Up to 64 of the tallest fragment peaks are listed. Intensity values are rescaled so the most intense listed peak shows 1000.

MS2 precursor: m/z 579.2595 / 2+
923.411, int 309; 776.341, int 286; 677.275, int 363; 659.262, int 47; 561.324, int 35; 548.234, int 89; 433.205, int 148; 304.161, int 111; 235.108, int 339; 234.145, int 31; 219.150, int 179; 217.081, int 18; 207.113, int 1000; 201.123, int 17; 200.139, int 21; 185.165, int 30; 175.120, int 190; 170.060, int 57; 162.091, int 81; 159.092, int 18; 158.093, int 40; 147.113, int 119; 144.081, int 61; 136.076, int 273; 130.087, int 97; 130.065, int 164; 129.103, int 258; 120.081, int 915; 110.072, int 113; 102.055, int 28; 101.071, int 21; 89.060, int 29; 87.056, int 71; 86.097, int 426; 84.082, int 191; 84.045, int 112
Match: SFFVEDEER - 99%
PTMs: none
Calculated mass: 1156.5037 Da
Precursor error: +0.7 ppm
Intensity explained: 63%
Cleavages seen: 7 of 8
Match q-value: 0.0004
Observed mass: 1156.504 Da
Residues whose order the peaks leave open: S1-F2
Matched peaks: 84.045: imm(E-H2O), 102.055: imm(E), 120.081: imm(F), 158.093: y(1)-NH3+, 175.120: y(1)+, 207.113: a(2)+, 235.108: b(2)+, 304.161: y(2)+, 433.205: y(3)+, 548.234: y(4)+, 659.262: y(5)-H2O+, 677.275: y(5)+, 776.341: y(6)+, 923.411: y(7)+

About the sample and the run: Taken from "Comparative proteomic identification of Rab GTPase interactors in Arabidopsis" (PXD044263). Material from Arabidopsis thaliana was analysed. The sample: strain: Col-0; material: roots; treatment: naphthyl acetic acid; dose: 5 µM; time: 3 days after treatment (17 days growth); medium: 0.3x Murashige and Skoog, 1% sucrose, liquid; extract: anti-GFP co-immunoprecipitation of crosslinked microsomes. enzyme=trypsin. The peptides were measured on Q Exactive.